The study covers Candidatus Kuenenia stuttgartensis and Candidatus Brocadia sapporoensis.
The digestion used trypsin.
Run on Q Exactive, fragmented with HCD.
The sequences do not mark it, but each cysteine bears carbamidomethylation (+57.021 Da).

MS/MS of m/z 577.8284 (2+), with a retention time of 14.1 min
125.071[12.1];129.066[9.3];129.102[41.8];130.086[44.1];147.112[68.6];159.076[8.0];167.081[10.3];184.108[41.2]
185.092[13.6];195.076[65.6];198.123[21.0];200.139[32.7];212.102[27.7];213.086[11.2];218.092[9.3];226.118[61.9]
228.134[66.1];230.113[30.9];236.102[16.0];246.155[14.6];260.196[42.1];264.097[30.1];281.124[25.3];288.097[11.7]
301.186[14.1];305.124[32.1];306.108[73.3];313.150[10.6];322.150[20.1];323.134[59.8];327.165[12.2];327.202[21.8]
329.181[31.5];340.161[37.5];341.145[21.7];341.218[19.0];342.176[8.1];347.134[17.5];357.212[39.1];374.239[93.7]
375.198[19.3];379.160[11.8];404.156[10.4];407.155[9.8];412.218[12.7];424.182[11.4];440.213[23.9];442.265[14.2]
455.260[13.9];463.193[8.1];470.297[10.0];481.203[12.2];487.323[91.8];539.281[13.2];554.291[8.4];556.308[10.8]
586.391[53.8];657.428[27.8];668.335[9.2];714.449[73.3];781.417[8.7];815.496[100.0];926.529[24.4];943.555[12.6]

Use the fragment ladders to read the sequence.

A neutral mass of 1153.642 Da follows from the precursor at m/z 577.8284 with charge 2+.

y series, reading in from the C-terminus, initial value water plus a proton (19.018):
y1 147.112: +128.094 = K
y2 260.196: +113.084 = L/I
y3 374.239: +114.043 = N
y4 487.323: +113.084 = L/I
y5 586.391: +99.068 = V
y6 657.428: +71.037 = A
y7 714.449: +57.021 = G
y8 815.496: +101.047 = T
y9 943.555: +128.059 = Q
The whole peptide (MH+) lies 211.09 above the last y ion, matching possibly N + P

Stepping through the b ions from the N-terminus, beginning from a proton (1.007):
b2 212.102: +211.095 = possibly N + P
b3 340.161: +128.059 = Q
b? 668.335: +328.174 = an unassigned stretch
b? 781.417: +113.082 = L/I
Whole peptide (MH+, less water) minus the last b ion: 355.22 = an unassigned stretch

Sequence with mass gaps: <gap 211.095>QTGAVLNLK. Leu and Ile weigh the same, so both are written L.

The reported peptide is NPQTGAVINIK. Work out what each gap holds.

211.095: NP, 211.096 by calculation
The whole peptide comes to 1153.646 Da, against 1153.642 measured.

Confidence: near certain, 99%
Ions assigned: y1 (147.112), y2 (260.196), y3 (374.239), y4 (487.323), y5 (586.391), y6 (657.428), y7 (714.449), y8 (815.496), y9 (943.555), b2 (212.102), b3 (340.161), b7 (668.335), b8 (781.417), y1-18 (129.102), y1-17 (130.086), y3-17 (357.212), y4-17 (470.297), y9-17 (926.529), b2-17 (195.076), b3-18 (322.150), b3-17 (323.134), b4-17 (424.182), b5-17 (481.203), a2 (184.108), GA internal (129.066), TG internal (159.076), PQ-28 internal (198.123), IN-28 internal (200.139), PQ internal (226.118), IN internal (228.134), QT internal (230.113), PQT internal (327.165), VIN internal (327.202), TGAV internal (329.181), INI internal (341.218), PQTGAV internal (554.291)